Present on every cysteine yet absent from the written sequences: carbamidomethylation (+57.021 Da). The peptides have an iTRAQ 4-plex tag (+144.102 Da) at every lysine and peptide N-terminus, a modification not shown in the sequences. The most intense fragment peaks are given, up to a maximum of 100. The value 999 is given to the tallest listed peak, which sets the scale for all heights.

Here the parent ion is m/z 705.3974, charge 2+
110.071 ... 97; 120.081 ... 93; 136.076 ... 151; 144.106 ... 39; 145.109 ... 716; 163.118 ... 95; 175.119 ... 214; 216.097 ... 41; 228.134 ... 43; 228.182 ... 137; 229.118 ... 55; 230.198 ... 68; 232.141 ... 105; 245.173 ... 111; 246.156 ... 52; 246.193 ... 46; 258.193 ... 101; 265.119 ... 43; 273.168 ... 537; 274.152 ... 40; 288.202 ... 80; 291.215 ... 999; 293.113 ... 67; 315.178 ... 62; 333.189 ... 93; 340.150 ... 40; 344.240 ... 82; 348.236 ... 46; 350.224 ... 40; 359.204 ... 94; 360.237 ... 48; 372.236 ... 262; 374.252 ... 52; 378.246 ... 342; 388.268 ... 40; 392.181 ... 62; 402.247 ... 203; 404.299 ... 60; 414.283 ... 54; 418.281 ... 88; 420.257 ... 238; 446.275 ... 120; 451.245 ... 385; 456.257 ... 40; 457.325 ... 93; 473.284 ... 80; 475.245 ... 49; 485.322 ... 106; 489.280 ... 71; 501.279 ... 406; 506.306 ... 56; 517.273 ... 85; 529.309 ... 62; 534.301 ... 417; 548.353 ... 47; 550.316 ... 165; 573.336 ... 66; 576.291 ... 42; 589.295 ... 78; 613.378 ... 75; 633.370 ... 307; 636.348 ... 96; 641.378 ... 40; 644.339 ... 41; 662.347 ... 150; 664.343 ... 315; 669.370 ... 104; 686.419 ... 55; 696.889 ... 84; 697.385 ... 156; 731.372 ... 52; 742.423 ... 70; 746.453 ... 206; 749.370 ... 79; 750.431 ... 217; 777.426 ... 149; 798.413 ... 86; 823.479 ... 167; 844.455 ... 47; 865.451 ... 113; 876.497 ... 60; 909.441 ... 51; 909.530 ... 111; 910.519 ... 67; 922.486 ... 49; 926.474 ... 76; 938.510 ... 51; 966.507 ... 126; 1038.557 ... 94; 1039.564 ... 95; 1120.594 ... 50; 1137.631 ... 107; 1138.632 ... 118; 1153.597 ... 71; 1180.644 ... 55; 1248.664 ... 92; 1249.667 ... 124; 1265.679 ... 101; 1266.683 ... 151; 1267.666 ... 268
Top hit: QVEYLVNEK [almost certain]
Modifications: only the fixed ones
Theoretical neutral mass: 1408.7806 Da
Matched intensity: 47%
Protein: Aspartate aminotransferase, cytoplasmic (Got1, P05201)
Location: 370-378
Species: Mus musculus
Measured neutral mass: 1408.780 Da
Order not shown by the fragments: none
Assigned peaks: imm(Y) = 136.076 | tag ion = 145.109 | a1 = 245.173 | b1 = 273.168 | y1 = 291.215 | a2 = 344.240 | b2 = 372.236 | internal VEY = 392.181 | y2-H2O = 402.247 | y2 = 420.257 | a3 = 473.284 | b3 = 501.279 | y3-NH3 = 517.273 | y3 = 534.301 | y4 = 633.370 | a4 = 636.348 | b4 = 664.343 | parent-NH3²⁺ = 696.889 | y5 = 746.453 | b5 = 777.426 | b6 = 876.497 | y7 = 1038.557 | y7 13C = 1039.564 | y8-NH3 = 1120.594 | y8 = 1137.631 | y8 13C = 1138.632

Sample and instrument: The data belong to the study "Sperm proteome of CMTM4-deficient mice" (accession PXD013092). organism=Mus musculus. Recorded for this sample: material: sperm; itraq mix: Cmtm4 knockout and wild type. Digest: trypsin. Instrument used: Q Exactive.